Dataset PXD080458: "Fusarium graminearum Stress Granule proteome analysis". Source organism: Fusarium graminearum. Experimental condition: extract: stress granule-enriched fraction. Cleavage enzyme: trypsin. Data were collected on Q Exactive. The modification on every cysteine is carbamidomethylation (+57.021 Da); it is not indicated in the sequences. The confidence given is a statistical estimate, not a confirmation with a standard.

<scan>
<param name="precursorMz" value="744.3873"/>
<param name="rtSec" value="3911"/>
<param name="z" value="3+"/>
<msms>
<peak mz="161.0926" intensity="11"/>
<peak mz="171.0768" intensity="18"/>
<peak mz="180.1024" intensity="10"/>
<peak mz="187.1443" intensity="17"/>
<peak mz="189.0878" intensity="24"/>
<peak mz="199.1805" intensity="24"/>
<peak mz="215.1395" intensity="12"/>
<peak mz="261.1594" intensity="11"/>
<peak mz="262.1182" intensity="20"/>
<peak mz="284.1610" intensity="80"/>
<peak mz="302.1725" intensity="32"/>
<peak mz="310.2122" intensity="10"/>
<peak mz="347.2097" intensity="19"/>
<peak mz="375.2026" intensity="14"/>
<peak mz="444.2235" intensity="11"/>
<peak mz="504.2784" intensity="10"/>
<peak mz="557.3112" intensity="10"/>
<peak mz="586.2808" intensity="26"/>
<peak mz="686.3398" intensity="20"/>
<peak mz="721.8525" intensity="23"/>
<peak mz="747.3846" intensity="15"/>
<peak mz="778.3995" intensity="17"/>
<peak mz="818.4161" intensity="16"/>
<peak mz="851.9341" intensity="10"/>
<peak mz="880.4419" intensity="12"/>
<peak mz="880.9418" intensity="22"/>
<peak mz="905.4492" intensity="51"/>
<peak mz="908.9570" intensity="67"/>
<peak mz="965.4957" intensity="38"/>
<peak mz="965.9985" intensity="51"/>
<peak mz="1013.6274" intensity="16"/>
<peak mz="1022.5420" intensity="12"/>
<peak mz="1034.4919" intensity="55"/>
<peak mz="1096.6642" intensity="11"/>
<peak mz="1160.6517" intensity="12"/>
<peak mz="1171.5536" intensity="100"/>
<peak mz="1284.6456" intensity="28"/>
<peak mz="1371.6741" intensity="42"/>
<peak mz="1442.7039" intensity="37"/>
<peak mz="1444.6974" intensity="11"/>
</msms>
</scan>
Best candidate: STIIGGFIASLHESAGWEVTR
Confidence: almost certain, 99%
Elemental formula: C100H155N27O31; Monoisotopic mass: 2230.1382 Da; Precursor mass error: +0.8 ppm; Matched intensity: 87%; Cleavages seen: 15 of 20; Organism: Gibberella zeae; Order taken from the database: S1-T2, G16-W17, E18-R21
Fragment ions:
* 504.2784 = y4
* 747.3846 = y6
* 818.4161 = y7
* 905.4492 = y8
* 1034.4919 = y9
* 1171.5536 = y10
* 586.2808 = y10 2+
* 1284.6456 = y11
* 1371.6741 = y12
* 686.3398 = y12 2+
* 1442.7039 = y13
* 721.8525 = y13 2+
* 778.3995 = y14 2+
* 851.9341 = y15 2+
* 880.4419 = y16 2+
* 908.9570 = y17 2+
* 965.4957 = y18 2+
* 189.0878 = b2
* 302.1725 = b3
* 444.2235 = y8-H2O 2+
* 171.0768 = b2-H2O
* 284.1610 = b3-H2O
* 161.0926 = a2
* 187.1443 = int(TI-CO)
* 215.1395 = int(TI)
* 261.1594 = int(FI)
* 262.1182 = int(GGF)
* 375.2026 = int(IGGF)
* 880.9418 = y16 2+ 13C
* 965.9985 = y18 2+ 13C